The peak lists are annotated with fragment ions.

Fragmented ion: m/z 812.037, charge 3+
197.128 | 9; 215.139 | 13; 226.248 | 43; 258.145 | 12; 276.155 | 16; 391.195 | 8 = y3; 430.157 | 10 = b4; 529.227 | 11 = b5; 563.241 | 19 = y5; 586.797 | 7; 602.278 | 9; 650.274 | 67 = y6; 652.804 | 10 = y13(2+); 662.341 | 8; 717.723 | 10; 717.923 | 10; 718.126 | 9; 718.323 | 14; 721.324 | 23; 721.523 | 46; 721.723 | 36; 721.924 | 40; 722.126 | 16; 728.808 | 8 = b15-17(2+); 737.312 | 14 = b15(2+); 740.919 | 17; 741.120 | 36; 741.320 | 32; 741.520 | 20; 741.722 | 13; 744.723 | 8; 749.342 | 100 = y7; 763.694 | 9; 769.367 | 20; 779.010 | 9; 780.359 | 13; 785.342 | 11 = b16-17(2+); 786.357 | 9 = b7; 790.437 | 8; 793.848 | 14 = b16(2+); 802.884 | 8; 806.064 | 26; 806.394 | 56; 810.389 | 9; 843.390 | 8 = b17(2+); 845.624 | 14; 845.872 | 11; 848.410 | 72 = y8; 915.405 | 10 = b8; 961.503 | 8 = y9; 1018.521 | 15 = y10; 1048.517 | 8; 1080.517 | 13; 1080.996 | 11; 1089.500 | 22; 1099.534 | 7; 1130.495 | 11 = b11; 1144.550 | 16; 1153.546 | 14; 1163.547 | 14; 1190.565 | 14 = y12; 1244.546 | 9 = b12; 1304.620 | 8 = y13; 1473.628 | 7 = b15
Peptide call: GDEQVKEESGANN[+0.9840]GGLVVSGDESR
Confidence: probable
PTMs: deamidation on N13
Molecular formula: C96H156N30O44
Intensity explained: 37%

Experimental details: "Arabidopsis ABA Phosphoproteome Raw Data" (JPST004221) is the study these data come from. The origin of the sample is Arabidopsis thaliana. Sample conditions: strain: Col-0; genotype: wild type; material: root; treatment: abscisic acid (ABA); dose: 50 µM; time: 0 min; extract: phosphopeptide enrichment (HAMMOC). Proteolysis: trypsin. Mass spectrometer Q Exactive, fragmentation HCD.